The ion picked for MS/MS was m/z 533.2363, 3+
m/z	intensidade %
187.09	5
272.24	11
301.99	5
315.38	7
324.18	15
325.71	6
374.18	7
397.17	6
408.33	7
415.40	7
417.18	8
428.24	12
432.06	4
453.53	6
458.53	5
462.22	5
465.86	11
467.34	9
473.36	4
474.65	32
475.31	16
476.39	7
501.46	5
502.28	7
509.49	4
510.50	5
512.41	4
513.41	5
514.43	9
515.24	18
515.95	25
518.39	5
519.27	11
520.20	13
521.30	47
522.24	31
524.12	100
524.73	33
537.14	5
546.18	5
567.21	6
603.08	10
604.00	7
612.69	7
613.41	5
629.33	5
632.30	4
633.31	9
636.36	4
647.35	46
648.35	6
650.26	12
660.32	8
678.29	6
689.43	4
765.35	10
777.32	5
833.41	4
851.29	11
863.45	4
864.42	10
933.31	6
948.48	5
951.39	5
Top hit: SDGNYLDGEN(+0.98)GTQVK (fairly high)
PTMs: deamidation on N10 | Molecular formula: C65H100N18O29 | Monoisotopic mass: 1596.6904 Da | Explained intensity: 39%
Peak identities: 647.35 is y6+, 524.73 is b10-H2O++, 474.65 is y9++, 515.24 is y5-NH3+, 475.31 is y4+, 324.18 is y6++, 520.20 is b5-NH3+, 650.26 is b6+, 465.86 is y9-H2O++, 519.27 is b5-H2O+, 765.35 is b7+, 514.43 is y5-H2O+, 633.31 is b6-NH3+, 467.34 is b9-H2O++, 417.18 is y8++, 648.35 is y6+ isotope, 951.39 is b9+, 948.48 is y9+, 537.14 is b5+, 629.33 is y6-H2O+, 833.41 is y8+, 632.30 is b6-H2O+

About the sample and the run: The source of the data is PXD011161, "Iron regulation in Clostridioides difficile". Material from Clostridioides difficile 050-P50-2011 was analysed. Recorded for this sample: material: cells (cytoplasmic proteome); genotype: wild type; treatment: low iron; dose: 0.2 µM iron; time: exponential growth phase; medium: Clostridium difficile minimal medium (CDMM). The protease used was trypsin. Spectra from LTQ Orbitrap Elite, fragmentation method CID. The fragment scans are low resolution (about ±0.5 m/z).